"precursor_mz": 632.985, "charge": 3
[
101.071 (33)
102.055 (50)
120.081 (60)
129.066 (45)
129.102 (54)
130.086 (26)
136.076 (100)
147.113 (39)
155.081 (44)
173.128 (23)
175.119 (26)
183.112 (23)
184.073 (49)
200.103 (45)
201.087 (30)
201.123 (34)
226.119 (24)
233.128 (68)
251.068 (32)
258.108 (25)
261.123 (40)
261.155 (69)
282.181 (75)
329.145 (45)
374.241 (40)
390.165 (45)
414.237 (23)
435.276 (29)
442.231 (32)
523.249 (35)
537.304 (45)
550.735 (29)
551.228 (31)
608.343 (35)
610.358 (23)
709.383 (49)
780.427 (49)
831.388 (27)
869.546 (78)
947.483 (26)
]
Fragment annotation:
m/z 147.113: y1+ +K
m/z 261.155: y3+ +GG
m/z 374.241: y4+ +I
m/z 537.304: y5+ +Y
m/z 608.343: y6+ +A
m/z 709.383: y7+ +T
m/z 780.427: y8+ +A
m/z 129.066: b2+ +AG
m/z 200.103: b3+ +A
m/z 329.145: b4+ +E
m/z 442.231: b5+ +L
m/z 831.388: b8+ +PYE
m/z 129.102: y1-H2O+
m/z 130.086: y1-NH3+
m/z 101.071: a2+
m/z 414.237: a5+
m/z 201.087: internal AE
m/z 233.128: internal PY-CO
m/z 258.108: internal GAE
m/z 261.123: internal PY
m/z 390.165: internal PYE
m/z 102.055: imm E
m/z 136.076: imm Y
Interpretation: AGAELPYEAGSAATAYIGGK
Match confidence: 99%
PTMs: none
Molecular formula: C84H129N21O29
Calculated mass: 1895.9265 Da
Intensity explained: 61%
Protein match: Galactose oxidase (D9Q98_006265, A0A9D4TX69)
Position in protein: 121-140
Measured neutral mass: 1895.933 Da
Residues whose order the peaks leave open: A1-G2, P6-E8, A9-A12

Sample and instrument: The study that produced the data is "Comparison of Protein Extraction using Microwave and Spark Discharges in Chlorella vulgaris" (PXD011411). organism=Chlorella vulgaris. Sample details: material: whole cells; treatment: spark discharge; extract: pellet; time: directly processed. Cleaved with trypsin. Mass spectrometer Q Exactive, fragmentation HCD.